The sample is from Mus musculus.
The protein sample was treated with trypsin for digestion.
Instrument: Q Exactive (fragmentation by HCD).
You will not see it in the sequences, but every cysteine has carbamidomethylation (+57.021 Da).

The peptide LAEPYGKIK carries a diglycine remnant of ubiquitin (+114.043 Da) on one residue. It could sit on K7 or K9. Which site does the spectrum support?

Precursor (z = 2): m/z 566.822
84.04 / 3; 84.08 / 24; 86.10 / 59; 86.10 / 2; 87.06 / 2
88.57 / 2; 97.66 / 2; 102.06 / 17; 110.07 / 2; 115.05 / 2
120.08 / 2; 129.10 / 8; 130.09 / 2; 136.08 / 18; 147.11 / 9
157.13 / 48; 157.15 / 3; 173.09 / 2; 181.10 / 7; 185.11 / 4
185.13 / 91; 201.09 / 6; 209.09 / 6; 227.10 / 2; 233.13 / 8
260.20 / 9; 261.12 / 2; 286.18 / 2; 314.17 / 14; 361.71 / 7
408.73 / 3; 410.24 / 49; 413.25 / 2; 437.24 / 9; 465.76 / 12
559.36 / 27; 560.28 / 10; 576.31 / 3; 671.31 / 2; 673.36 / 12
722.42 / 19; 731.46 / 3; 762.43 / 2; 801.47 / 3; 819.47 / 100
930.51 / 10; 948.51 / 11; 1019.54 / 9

y1 at 147.11 and y2 at 260.20 can be explained by K7 but not by K9. The peptide is LAEPYGK[+114.0429]IK; the site is K7.

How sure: 99%
Ions assigned:
84.04,immonium E-H2O
84.08,immonium K-NH3
86.10,immonium L/I
102.06,immonium E
129.10,y1-H2O
130.09,y1-NH3
136.08,immonium Y
147.11,y1
157.13,a2
173.09,internal AE-CO
185.13,b2
201.09,internal AE
209.09,internal EP-H2O
227.10,internal EP
233.13,internal PY-CO
260.20,y2
261.12,internal PY
286.18,a3
314.17,b3
361.71,y5++
410.24,y6++
413.25,internal GK[+114.0429]I
465.76,y7-H2O++
559.36,y4
560.28,internal PYGK[+114.0429]
673.36,internal PYGK[+114.0429]I
722.42,y5
819.47,y6
930.51,y7-H2O
948.51,y7
1019.54,y8